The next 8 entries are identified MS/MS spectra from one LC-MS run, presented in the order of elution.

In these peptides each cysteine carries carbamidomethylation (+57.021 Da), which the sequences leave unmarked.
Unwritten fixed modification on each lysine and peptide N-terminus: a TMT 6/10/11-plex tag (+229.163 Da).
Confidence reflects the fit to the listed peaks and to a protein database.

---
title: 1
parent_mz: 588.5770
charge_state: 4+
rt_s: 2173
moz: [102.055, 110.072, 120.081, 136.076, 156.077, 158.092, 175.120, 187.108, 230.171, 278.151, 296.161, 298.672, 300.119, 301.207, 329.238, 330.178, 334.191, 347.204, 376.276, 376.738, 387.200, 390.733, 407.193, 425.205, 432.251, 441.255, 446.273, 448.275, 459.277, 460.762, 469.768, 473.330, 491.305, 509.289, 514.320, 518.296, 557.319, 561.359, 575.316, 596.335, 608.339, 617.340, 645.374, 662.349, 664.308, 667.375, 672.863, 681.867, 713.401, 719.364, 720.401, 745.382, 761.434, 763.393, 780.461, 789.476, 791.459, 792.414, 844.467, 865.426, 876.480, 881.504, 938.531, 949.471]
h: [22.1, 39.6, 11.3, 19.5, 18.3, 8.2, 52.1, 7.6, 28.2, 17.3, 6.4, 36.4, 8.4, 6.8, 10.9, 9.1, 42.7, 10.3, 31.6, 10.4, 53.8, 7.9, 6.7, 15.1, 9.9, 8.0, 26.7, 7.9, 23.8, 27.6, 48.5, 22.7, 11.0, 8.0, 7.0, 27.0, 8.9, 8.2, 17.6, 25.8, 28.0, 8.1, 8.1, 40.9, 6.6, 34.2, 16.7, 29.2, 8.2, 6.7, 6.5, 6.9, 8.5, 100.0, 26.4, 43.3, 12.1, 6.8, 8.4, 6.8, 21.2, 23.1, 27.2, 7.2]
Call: ASAHAITGPPTELITSEVTAR (confident, 99%)
Calculated mass: 2350.2695 Da
From protein: Collagen alpha-1(XIV) chain (COL14A1, Q05707)
Precursor neutral mass: 2350.279 Da
Ion assignments: 102.06 [immonium E]; 110.07 [immonium H]; 158.09 [y1-NH3]; 175.12 [y1]; 230.17 [tag ion]; 278.15 [PPT-H2O internal]; 296.16 [PPT internal]; 298.67 [b4++]; 301.21 [b1]; 330.18 [y3-NH3]; 334.19 [b5++]; 347.20 [y3]; 390.73 [b6++]; 425.21 [PPTE internal]; 432.25 [b7-H2O++]; 441.26 [b7++]; 446.27 [y4]; 459.28 [b3]; 460.76 [b8-H2O++]; 469.77 [b8++]; 509.29 [b9-H2O++]; 518.30 [b9++]; 575.32 [y5]; 596.34 [b4]; 608.34 [b11-H2O++]; 617.34 [b11++]; 662.35 [y6]; 667.38 [b5]; 672.86 [b12-H2O++]; 681.87 [b12++]; 745.38 [y7-H2O]; 763.39 [y7]; 780.46 [b6]; 876.48 [y8]; 881.50 [b7]; 938.53 [b8]

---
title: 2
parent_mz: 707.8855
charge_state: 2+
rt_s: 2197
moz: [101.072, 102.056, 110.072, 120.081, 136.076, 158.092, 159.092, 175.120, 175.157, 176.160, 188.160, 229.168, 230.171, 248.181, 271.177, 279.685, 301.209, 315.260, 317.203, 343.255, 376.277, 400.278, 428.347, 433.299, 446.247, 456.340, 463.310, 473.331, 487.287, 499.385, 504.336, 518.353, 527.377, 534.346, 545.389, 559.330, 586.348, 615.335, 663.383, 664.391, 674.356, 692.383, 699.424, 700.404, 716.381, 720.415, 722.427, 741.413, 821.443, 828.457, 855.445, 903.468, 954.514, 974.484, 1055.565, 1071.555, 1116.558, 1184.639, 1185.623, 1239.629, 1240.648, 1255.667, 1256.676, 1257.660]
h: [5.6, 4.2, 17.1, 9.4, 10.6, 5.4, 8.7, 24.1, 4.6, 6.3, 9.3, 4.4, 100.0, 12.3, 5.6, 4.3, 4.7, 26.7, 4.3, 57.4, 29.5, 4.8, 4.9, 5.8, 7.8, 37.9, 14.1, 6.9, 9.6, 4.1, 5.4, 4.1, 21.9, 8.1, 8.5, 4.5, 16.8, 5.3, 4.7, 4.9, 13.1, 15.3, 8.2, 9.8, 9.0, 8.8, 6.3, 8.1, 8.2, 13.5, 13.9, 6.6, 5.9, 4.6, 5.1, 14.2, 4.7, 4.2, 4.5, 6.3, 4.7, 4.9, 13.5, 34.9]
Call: SELDFMSK (fairly confident, 90%)
Calculated mass: 1413.7579 Da
From protein: Titin (TTN, Q8WZ42)
Precursor neutral mass: 1413.756 Da
Ion assignments: 102.06 [immonium E]; 120.08 [immonium F]; 230.17 [tag ion]; 317.20 [b1]; 376.28 [y1]; 446.25 [b2]; 463.31 [y2]; 559.33 [b3]; 674.36 [b4]; 741.41 [y4]

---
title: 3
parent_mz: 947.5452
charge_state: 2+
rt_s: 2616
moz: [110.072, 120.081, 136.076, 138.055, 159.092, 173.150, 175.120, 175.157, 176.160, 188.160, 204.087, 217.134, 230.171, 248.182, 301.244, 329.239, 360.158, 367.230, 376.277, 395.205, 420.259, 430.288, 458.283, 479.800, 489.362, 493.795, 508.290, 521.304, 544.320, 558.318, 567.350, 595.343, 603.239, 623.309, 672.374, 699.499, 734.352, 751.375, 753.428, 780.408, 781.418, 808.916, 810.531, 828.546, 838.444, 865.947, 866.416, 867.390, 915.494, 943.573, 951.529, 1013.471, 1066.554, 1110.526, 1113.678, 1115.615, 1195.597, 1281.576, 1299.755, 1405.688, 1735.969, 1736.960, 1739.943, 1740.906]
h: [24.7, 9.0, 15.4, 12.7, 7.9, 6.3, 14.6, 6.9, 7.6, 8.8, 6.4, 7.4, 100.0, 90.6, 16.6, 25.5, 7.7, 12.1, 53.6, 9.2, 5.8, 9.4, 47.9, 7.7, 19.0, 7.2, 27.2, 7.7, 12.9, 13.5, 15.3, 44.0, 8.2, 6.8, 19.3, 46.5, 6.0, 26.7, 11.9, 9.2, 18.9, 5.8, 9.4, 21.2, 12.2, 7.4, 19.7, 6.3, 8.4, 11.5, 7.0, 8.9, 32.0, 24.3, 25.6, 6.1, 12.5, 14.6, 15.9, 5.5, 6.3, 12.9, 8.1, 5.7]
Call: VEHWGLDEPLLK (confident, 99%)
Calculated mass: 1893.0766 Da
Precursor neutral mass: 1893.076 Da
Ion assignments: 110.07 [immonium H]; 159.09 [immonium W]; 230.17 [tag ion]; 301.24 [a1]; 329.24 [b1]; 376.28 [y1]; 430.29 [a2]; 458.28 [b2]; 489.36 [y2]; 567.35 [a3]; 595.34 [b3]; 699.50 [y4]; 753.43 [a4]; 781.42 [b4]; 810.53 [y5-H2O]; 828.55 [y5]; 838.44 [b5]; 943.57 [y6]; 951.53 [b6]; 1066.55 [b7]; 1113.68 [y8]; 1195.60 [b8]; 1299.76 [y9]

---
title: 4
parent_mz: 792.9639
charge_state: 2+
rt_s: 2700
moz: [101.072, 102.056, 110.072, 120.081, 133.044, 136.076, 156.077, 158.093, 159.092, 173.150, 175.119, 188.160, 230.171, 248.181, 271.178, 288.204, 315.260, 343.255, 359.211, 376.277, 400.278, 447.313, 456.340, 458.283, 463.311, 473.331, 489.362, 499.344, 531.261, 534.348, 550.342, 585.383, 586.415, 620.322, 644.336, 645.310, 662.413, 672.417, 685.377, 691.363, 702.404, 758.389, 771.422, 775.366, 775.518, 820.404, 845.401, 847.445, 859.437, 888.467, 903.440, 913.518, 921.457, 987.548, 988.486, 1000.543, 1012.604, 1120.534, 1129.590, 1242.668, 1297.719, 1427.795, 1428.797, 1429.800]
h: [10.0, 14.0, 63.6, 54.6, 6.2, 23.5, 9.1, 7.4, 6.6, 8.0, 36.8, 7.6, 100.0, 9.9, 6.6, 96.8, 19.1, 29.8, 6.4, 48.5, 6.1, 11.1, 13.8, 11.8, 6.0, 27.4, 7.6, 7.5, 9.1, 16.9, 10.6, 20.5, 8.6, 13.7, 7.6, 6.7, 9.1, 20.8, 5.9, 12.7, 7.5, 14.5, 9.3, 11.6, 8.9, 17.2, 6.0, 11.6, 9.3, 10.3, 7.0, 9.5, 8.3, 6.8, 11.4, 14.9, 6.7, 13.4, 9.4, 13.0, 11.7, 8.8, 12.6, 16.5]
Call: LLESPATALGDIR (confident, 99%)
Calculated mass: 1583.9086 Da
From protein: Cartilage intermediate layer protein 2 (CILP2, Q8IUL8)
Precursor neutral mass: 1583.913 Da
Ion assignments: 102.06 [immonium E]; 158.09 [y1-NH3]; 175.12 [y1]; 230.17 [tag ion]; 271.18 [y2-NH3]; 288.20 [y2]; 315.26 [a1]; 343.26 [b1]; 456.34 [b2]; 585.38 [b3]; 672.42 [b4]; 913.52 [y9]; 1000.54 [y10]; 1129.59 [y11]; 1242.67 [y12]; 1297.72 [b11]

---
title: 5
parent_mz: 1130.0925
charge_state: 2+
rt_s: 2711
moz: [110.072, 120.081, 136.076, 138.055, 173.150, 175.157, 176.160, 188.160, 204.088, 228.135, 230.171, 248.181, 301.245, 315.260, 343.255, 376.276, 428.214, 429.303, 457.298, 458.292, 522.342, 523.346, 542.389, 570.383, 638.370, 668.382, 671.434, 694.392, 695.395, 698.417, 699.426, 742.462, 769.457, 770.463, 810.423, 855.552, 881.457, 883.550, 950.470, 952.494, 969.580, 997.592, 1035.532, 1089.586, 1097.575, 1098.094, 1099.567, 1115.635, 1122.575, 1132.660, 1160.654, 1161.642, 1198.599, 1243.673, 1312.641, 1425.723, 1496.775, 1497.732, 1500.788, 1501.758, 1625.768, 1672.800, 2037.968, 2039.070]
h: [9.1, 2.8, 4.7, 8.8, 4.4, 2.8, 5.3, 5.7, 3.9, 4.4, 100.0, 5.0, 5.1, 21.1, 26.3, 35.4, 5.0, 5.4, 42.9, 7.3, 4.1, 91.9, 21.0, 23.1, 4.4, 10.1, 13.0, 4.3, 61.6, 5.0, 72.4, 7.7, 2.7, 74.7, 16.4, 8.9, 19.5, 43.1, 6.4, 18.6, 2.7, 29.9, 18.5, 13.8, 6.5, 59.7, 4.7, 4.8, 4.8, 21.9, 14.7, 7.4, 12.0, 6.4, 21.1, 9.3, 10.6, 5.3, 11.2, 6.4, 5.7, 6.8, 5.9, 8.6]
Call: LNLEAINYM(ox)AADGDFK (confident, 99%)
Calculated mass: 2258.1659 Da
From protein: Galectin-1 (LGALS1, P09382)
Precursor neutral mass: 2258.170 Da
Ion assignments: 120.08 [immonium F]; 136.08 [immonium Y]; 228.14 [NL internal]; 230.17 [tag ion]; 315.26 [a1]; 343.26 [b1]; 376.28 [y1]; 428.21 [NLEA internal]; 429.30 [a2]; 457.30 [b2]; 523.35 [y2]; 542.39 [a3]; 570.38 [b3]; 638.37 [y3]; 671.43 [a4]; 695.40 [y4]; 699.43 [b4]; 770.46 [b5]; 810.42 [y5]; 855.55 [a6]; 881.46 [y6]; 883.55 [b6]; 952.49 [y7]; 997.59 [b7]; 1035.53 [y8-CH4SO]; 1098.09 [parent-CH4SO++]; 1132.66 [a8]; 1160.65 [b8]; 1198.60 [y9-CH4SO]; 1312.64 [y10-CH4SO]; 1425.72 [y11-CH4SO]; 1500.79 [b12-CH4SO]

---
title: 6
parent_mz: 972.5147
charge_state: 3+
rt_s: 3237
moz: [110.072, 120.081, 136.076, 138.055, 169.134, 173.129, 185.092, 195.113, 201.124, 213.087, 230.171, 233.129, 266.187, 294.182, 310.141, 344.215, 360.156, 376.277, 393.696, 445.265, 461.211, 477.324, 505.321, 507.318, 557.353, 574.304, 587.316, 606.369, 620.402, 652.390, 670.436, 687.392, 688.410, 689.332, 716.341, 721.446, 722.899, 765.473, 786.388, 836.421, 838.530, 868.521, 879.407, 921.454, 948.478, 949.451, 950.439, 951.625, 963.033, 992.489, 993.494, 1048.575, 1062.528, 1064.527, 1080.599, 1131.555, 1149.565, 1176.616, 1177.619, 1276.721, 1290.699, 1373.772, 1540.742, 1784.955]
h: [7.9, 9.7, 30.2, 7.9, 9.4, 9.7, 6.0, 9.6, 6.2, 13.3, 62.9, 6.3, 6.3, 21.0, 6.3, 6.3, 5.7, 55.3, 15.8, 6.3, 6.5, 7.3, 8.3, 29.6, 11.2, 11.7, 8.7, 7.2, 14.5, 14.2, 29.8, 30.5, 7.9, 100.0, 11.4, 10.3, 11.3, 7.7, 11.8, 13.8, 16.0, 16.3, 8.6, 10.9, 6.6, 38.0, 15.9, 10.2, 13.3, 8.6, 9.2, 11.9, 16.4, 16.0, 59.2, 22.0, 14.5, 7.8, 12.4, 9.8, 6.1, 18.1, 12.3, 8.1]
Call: VEVLPALTDNYM(ox)YLVIDDETK (fairly confident, 90%)
Calculated mass: 2914.5291 Da
From protein: Hydroxyacylglutathione hydrolase, mitochondrial (HAGH, Q16775)
Precursor neutral mass: 2914.522 Da
Ion assignments: 136.08 [immonium Y]; 230.17 [tag ion]; 376.28 [y1]; 477.32 [y2]; 557.35 [b3]; 606.37 [y3]; 670.44 [b4]; 836.42 [y5]; 838.53 [b6]; 1048.58 [y7]
Probable co-eluting peptide: NNEEYLALIFEK/2 at m/z 971.04, with 505.32 [y2]; 652.39 [y3]; 716.34 [b4]; 765.47 [y4]; 879.41 [b5]; 992.49 [b6]; 1176.62 [b8]

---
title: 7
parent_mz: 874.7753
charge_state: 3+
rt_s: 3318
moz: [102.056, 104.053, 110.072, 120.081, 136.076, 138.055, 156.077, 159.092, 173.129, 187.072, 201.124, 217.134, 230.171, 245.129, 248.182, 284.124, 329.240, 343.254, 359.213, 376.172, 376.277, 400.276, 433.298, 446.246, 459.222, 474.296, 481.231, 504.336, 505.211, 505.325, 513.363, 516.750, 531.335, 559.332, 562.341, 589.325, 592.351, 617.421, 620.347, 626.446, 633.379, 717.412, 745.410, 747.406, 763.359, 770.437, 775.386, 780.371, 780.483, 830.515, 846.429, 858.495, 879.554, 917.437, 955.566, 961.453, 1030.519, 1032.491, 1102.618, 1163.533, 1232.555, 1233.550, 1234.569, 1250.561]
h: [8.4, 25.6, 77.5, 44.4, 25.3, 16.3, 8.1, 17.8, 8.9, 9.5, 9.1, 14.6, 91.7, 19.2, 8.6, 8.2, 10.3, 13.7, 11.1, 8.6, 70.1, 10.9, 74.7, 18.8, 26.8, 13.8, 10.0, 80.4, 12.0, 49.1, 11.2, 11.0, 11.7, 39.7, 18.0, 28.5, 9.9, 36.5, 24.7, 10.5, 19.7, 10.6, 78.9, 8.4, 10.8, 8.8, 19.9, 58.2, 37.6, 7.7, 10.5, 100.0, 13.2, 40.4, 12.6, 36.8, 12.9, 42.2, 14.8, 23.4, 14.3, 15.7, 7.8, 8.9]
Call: ESIWLPFMETELHCDEK (confident, 99%)
Calculated mass: 2621.2911 Da
From protein: Serine hydrolase RBBP9 (RBBP9, O75884)
Precursor neutral mass: 2621.304 Da
Ion assignments: 102.06 [immonium E]; 104.05 [immonium M]; 110.07 [immonium H]; 120.08 [immonium F]; 159.09 [immonium W]; 173.13 [SI-CO internal]; 201.12 [SI internal]; 217.13 [PF-CO internal]; 230.17 [tag ion]; 245.13 [PF internal]; 359.21 [b1]; 376.17 [PFM internal]; 376.28 [y1]; 446.25 [b2]; 459.22 [y5++]; 505.21 [PFME internal]; 505.33 [y2]; 531.34 [a3]; 559.33 [b3]; 620.35 [y3]; 717.41 [a4]; 745.41 [b4]; 780.37 [y4]; 858.50 [b5]; 917.44 [y5]; 1030.52 [y6]; 1032.49 [y14++]; 1102.62 [b7]

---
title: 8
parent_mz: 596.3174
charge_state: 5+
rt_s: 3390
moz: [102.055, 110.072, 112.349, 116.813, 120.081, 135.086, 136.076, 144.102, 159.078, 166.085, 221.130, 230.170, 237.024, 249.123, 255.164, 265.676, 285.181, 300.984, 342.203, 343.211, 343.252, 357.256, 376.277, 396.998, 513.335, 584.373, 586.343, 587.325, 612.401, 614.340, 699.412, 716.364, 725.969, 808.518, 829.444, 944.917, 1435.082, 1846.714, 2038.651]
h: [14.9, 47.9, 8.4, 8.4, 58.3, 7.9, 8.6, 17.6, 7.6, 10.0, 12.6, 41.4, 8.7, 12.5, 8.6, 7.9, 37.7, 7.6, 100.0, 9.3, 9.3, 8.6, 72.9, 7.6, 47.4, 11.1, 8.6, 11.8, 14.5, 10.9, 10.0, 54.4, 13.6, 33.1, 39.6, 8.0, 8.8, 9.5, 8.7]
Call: IEDELITFVCETASATCPVVHK (fairly confident, 90%)
Calculated mass: 2976.5342 Da
From protein: Collagen alpha-1(XIV) chain (COL14A1, Q05707)
Precursor neutral mass: 2976.551 Da
Ion assignments: 102.06 [immonium E]; 110.07 [immonium H]; 120.08 [immonium F]; 221.13 [TF-CO internal]; 230.17 [tag ion]; 249.12 [TF internal]; 343.25 [b1]; 376.28 [y1]; 513.34 [y2]; 587.33 [b3]; 612.40 [y3]; 614.34 [y9++]; 716.36 [b4]; 808.52 [y5]; 829.44 [b5]

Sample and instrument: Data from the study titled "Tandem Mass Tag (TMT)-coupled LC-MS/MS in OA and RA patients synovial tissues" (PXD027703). The sample originates from Homo sapiens. Experimental condition: run type: fraction series; material: synovial tissue; mixed groups: rheumatoid arthritis pools and osteoarthritis pools; extract: high pH reversed-phase peptide fraction. The sample was digested using trypsin. Fragmentation: HCD; instrument: Q Exactive.